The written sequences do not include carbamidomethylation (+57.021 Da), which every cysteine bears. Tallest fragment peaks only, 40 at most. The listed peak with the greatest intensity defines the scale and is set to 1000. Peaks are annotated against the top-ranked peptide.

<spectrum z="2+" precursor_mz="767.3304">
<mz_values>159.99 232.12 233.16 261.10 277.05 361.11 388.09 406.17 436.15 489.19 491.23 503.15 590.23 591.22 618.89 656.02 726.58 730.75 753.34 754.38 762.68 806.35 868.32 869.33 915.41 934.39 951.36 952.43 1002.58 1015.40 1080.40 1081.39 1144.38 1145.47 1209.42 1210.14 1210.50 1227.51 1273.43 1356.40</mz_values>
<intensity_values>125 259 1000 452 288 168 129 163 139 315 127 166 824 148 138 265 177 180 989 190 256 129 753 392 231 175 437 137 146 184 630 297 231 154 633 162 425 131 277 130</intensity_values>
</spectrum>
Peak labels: y2 +GR at 232.12, y3 +E at 361.11, y4 +Q at 489.19, y5 +T at 590.23, y6 +Y at 753.34, y7 +D at 868.32, y8 +M(ox) at 1015.40, y9 +E at 1144.38, y10 +E at 1273.43, b2 +IF at 261.10, a2 at 233.16, a4 at 491.23, y5 13C at 591.22, y6 13C at 754.38, y7 13C at 869.33, y9 13C at 1145.47
Putative IDs:
* IFEEM(ox)DYTQEGR | 99%
Chemical formula: C65H96N16O25S; Precursor mass error: +0.6 ppm; Neutral mass: 1532.646 Da; Residues the ladder does not order: I1-F2, G11-R12

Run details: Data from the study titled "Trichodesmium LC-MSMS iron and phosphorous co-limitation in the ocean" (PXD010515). Sample origin: Trichodesmium erythraeum IMS101. Conditions of this sample: strain: IMS101. The proteins were cleaved with trypsin. For these measurements the instrument was Orbitrap Fusion. Fragment masses are of low resolution, good to about 0.5 m/z.